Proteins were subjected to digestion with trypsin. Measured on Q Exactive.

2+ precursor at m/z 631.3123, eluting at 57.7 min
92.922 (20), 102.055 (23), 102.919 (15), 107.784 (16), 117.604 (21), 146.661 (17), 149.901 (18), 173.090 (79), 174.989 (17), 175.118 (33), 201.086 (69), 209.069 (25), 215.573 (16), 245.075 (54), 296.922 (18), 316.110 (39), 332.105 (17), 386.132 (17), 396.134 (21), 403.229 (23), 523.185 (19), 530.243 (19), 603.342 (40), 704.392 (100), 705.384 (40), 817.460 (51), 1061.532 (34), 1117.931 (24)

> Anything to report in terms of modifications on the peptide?
No.

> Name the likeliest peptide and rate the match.
AEDELTSLVER
Posterior probability: 0.99
Alternatives: none in contention

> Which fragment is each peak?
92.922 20 ?
102.055 23 Imm-E
102.919 15 ?
107.784 16 ?
117.604 21 ?
146.661 17 ?
149.901 18 ?
173.090 79 a2
174.989 17 ?
175.118 33 y1
201.086 69 b2
209.069 25 ?
215.573 16 ?
245.075 54 int(ED)
296.922 18 ?
316.110 39 b3
332.105 17 ?
386.132 17 ?
396.134 21 ?
403.229 23 y3
523.185 19 ?
530.243 19 ?
603.342 40 y5
704.392 100 y6
705.384 40 ?
817.460 51 y7
1061.532 34 y9
1117.931 24 ?